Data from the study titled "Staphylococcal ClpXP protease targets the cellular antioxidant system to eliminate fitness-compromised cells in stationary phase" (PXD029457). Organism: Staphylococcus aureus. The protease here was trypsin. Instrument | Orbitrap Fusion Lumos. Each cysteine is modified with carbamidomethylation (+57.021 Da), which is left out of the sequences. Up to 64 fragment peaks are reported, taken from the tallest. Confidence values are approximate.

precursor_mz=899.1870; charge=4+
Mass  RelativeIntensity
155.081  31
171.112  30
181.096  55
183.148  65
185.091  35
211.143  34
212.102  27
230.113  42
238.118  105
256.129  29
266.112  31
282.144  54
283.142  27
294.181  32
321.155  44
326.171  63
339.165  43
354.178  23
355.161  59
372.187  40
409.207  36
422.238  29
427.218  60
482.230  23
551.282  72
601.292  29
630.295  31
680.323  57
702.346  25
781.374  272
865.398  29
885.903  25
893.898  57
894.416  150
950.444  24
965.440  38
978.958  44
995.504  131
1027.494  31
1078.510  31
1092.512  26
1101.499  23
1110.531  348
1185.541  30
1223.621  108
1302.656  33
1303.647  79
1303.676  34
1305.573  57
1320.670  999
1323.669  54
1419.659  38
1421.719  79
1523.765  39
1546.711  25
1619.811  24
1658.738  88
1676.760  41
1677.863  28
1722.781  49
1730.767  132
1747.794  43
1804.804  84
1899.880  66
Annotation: 155.081 [internal GP]; 171.112 [internal GL]; 183.148 [internal PI-CO]; 211.143 [internal PI]; 212.102 [b2-H2O]; 230.113 [b2]; 238.118 [internal GPT-H2O]; 256.129 [internal GPT]; 283.142 [b3-H2O]; 294.181 [y2]; 326.171 [internal PID]; 354.178 [b4-H2O]; 355.161 [b4-NH3]; 372.187 [b4]; 422.238 [y3]; 427.218 [internal TPID]; 482.230 [b5-H2O]; 551.282 [y4]; 630.295 [b6-NH3]; 680.323 [y5]; 702.346 [y12-H2O++]; 781.374 [y6]; 865.398 [b16-H2O++]; 893.898 [b17-H2O++]; 950.444 [b18-H2O++]; 978.958 [b19-H2O++]; 995.504 [y8]; 1027.494 [b20-H2O++]; 1078.510 [b21-NH3++]; 1092.512 [y9-H2O]; 1110.531 [y9]; 1185.541 [b11-NH3]; 1223.621 [y10]; 1302.656 [y11-H2O]; 1303.647 [y11-NH3]; 1320.670 [y11]; 1421.719 [y12]; 1619.811 [y14]; 1658.738 [b15-H2O]; 1676.760 [b15]; 1730.767 [b16-NH3]; 1747.794 [b16]; 1804.804 [b17]; 1899.880 [b18-H2O]
Putative IDs:
  QTAAQFGDFHVM[Oxidation]VNNAGLGPTTPIDTITEEQFK, probability 0.99
Modifications: oxidation on M12 | Theoretical neutral mass: 3592.7144 Da | Precursor mass error: +1.2 ppm | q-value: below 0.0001 | Source protein: Diacetyl reductase [(S)-acetoin forming] (butA, P66775) | Species: Staphylococcus aureus